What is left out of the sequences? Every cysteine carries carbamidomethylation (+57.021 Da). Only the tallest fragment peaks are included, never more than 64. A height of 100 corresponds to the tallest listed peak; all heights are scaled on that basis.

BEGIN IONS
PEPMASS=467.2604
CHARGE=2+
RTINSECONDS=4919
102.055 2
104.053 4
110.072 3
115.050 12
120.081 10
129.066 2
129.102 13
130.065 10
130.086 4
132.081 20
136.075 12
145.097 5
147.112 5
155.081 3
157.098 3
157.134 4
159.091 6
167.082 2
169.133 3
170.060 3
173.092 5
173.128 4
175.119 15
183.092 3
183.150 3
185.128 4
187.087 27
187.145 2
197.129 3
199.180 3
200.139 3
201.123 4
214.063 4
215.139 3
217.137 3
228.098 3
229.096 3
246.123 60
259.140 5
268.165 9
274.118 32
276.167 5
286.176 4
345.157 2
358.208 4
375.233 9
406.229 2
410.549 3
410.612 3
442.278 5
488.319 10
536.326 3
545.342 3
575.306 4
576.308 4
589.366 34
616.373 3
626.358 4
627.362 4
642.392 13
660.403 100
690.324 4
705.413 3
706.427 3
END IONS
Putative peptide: SWATLVTR
ID confidence: firm
Also possible: none in contention
PTMs: none
Chemical formula: C42H68N12O12
Monoisotopic mass: 932.5080 Da
Error: -1.8 ppm
Bonds covered: 6 of 7
Source protein: alpha-mannosidase (DPMN_035724, A0A9D4M9P2)
Observed mass: 932.506 Da
Cleavage: one end was not made by the enzyme
Order taken from the database: S1-W2
Ions assigned:
145.097  int(AT-CO)
155.081  int(AT-H2O)
159.091  immonium W
173.092  int(AT)
173.128  int(VT-CO)
175.119  y1
187.145  int(TL-CO)
197.129  int(TL-H2O)
201.123  int(VT)
215.139  int(TL)
246.123  a2
259.140  y2-NH3
268.165  int(ATL-H2O)
274.118  b2
276.167  y2
286.176  int(ATL)
345.157  b3
358.208  y3-NH3
375.233  y3
488.319  y4
589.366  y5
642.392  y6-H2O
660.403  y6

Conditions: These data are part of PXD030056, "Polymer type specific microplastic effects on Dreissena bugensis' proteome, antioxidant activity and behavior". The sample was sourced from Dreissena rostriformis bugensis. Experimental condition: material: digestive gland. Proteins were digested with trypsin. Note that the instrument was Q Exactive HF-X.